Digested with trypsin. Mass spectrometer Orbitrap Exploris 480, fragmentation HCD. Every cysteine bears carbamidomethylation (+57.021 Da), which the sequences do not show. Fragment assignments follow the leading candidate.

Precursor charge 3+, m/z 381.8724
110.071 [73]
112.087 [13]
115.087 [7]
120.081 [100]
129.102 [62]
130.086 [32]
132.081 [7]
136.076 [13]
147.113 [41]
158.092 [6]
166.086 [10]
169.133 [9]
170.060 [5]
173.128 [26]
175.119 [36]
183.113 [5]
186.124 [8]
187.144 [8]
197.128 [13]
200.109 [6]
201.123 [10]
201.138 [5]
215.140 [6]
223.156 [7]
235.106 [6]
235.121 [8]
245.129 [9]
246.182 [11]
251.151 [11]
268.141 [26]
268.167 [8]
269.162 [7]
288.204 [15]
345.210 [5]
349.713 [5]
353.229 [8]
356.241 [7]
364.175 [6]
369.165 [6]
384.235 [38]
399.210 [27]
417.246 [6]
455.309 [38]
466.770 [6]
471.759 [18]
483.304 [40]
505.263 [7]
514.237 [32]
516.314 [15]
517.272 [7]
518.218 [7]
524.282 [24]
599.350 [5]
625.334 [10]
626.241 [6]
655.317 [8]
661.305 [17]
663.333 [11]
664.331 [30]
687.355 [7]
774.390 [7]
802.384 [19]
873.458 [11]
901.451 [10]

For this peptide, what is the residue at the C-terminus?
R, arginine.

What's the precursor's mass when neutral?
Take the m/z, subtract 1.00728, multiply what remains by 3, and you get 1142.595 Da.

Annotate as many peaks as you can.
110.071: imm(H) | 112.087: imm(R-NH3) | 120.081: imm(F) | 158.092: y1-NH3 | 175.119: y1 | 200.109: y3++ | 356.241: a4 | 384.235: b4 | 399.210: y3 | 455.309: a5 | 483.304: b5 | 514.237: y4 | 661.305: y5

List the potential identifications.
RLGGVFDSHR
Certainty: 0.99